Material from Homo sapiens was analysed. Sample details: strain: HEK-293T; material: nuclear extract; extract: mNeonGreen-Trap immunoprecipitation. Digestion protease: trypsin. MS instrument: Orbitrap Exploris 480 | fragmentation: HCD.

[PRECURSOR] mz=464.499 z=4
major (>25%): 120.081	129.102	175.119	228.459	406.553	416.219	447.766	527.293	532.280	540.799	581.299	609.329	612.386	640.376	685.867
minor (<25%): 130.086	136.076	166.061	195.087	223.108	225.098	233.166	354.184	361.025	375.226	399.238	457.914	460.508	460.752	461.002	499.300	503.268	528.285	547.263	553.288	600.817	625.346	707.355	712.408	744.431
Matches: {"LFSHPREPALGPHGPSR": "very high"}
PTMs: none
Elemental formula: C83H127N27O22
Monoisotopic mass: 1853.9649 Da
Cleavages seen: 8 of 16
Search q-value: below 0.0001
Protein: Isoform 2 of Ribonucleoprotein PTB-binding 1 (RAVER1, Q8IY67-2)
Position in protein: 597-613
Neutral mass: 1853.967 Da
Order taken from the database: P5-L10, G11-P12, G14-S16
Identified fragments: {"175.119": "y1", "416.219": "y4", "553.288": "y5", "707.355": "y7", "354.184": "y7^2+", "685.867": "y13^2+", "503.268": "y14^3+", "532.280": "y15^3+", "581.299": "y16^3+", "233.166": "a2", "120.081": "imm. F"}